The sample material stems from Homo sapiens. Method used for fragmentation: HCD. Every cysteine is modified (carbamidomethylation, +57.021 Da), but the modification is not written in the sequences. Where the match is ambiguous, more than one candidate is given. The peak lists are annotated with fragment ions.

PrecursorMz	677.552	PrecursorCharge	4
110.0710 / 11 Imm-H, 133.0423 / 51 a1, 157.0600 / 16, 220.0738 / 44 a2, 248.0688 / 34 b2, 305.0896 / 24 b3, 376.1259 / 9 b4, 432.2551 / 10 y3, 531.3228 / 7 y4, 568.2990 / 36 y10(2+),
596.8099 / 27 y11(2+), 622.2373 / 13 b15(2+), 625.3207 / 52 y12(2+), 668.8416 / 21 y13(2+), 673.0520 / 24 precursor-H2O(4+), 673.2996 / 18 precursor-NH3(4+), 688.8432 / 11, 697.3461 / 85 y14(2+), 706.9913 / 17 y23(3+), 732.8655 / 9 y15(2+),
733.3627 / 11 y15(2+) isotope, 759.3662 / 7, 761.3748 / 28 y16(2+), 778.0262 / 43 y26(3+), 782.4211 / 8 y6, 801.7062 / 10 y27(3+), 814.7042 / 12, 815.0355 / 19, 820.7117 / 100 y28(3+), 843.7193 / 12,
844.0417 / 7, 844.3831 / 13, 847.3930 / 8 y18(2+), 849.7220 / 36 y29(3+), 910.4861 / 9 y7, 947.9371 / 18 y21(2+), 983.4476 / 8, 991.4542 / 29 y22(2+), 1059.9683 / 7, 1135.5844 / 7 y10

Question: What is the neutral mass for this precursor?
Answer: It comes to 2706.179 Da, via (m/z − 1.00728) × 4.

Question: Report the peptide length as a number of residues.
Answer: Residue count: 30.

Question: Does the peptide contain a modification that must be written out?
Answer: No, nothing to report.

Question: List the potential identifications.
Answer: CSGAGGVHSGGSGDGAGSGGPGAQNHVKER (prob. 99%)

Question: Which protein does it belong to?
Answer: MOB kinase activator 2 (MOB2, Q70IA6), residues 208 to 237.

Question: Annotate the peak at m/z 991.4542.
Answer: That's y22(2+) at m/z 991.4542, in other words the last 22 residues (SGGSGDGAGSGGPGAQNHVKER), charge 2+.